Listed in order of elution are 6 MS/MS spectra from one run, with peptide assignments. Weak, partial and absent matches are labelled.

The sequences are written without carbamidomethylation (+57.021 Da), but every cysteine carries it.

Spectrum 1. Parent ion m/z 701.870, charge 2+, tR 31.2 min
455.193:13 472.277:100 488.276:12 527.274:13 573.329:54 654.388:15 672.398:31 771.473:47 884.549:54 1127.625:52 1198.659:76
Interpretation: GM(ox)AGGEIVVTPVEK [99%]
Peak identities: {"b6-CH4SO+": 455.193, "y4+": 472.277, "y5+": 573.329, "y6-H2O+": 654.388, "y6+": 672.398, "y7+": 771.473, "y8+": 884.549, "y11+": 1127.625, "y12+": 1198.659}

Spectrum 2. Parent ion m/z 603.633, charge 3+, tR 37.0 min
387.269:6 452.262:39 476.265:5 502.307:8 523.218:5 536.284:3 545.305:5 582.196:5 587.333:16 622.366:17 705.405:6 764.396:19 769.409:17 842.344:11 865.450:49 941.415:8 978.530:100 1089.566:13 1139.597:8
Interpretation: FLDM(ox)FGDVVM(ox)GIPHAK [90%]
Peak identities: {"y4+": 452.262, "b4+": 523.218, "y6+": 622.366, "y7-CH4SO+": 705.405, "y7+": 769.409, "b7+": 842.344, "b8+": 941.415, "y11+": 1139.597}

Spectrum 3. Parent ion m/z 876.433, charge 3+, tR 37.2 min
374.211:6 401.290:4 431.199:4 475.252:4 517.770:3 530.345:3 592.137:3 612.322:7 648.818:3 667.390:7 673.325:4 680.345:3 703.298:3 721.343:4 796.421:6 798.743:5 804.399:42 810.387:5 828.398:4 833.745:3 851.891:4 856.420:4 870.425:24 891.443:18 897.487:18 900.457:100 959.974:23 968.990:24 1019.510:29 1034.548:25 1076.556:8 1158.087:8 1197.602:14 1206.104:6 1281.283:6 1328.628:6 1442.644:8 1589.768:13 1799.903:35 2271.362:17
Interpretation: ESPYLTHPIFNMYHTEHELLR [99%]
Peak identities: {"int PYL": 374.211, "y3+": 401.290, "y8++": 517.770, "int PYLTH": 612.322, "y5+": 667.390, "b6-H2O+": 673.325, "y6+": 796.421, "b7-H2O+": 810.387, "b7+": 828.398, "parent-H2O+++": 870.425, "y14-H2O++": 891.443, "y7+": 897.487, "y14++": 900.457, "y15-H2O++": 959.974, "y15++": 968.990, "y16++": 1019.510, "y8+": 1034.548, "y9+": 1197.602, "y19++": 1206.104, "y10+": 1328.628, "y12+": 1589.768, "y14+": 1799.903}

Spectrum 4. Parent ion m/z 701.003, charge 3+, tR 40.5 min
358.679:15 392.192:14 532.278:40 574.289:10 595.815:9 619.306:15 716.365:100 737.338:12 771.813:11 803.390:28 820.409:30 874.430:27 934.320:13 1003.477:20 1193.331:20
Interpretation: VLSEYLDMFEASPSPNSSK [90%]
Peak identities: {"y7++": 358.679, "y5+": 532.278, "b5-H2O+": 574.289, "y6+": 619.306, "y7+": 716.365, "y8+": 803.390, "b7+": 820.409, "y9+": 874.430, "y10+": 1003.477}

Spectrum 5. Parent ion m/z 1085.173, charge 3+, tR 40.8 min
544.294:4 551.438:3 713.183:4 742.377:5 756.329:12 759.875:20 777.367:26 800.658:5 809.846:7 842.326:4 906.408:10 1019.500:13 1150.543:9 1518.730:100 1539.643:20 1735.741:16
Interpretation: LMDYGFHGPTM(ox)SWPVPGTLMIEPTESESK [30%] or LM(ox)DYGFHGPTMSWPVPGTLMIEPTESESK [30%]
The fragments leave the site open.
Peak identities under the best match: {"y14++": 759.875, "y7+": 777.367, "b14-H2O++": 809.846, "y8+": 906.408, "y9+": 1019.500, "y10+": 1150.543, "y14+": 1518.730, "b13+": 1539.643, "b15+": 1735.741}

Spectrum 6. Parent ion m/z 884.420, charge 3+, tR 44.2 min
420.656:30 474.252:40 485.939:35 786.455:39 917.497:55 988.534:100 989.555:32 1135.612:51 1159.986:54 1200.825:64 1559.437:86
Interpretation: STGEVM(ox)SISSEFSSAFAMAQIAAGQK [60%]
Peak identities: {"y8+": 786.455, "y9+": 917.497, "y10+": 988.534, "y11+": 1135.612}

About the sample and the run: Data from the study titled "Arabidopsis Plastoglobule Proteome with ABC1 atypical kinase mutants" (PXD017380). The sample was prepared from Arabidopsis thaliana. Sample details: strain: Col-0; time: 2.5 weeks growth; medium: soil, 16 hour photoperiod. The proteins were cleaved with trypsin. Source instrument: Q Exactive.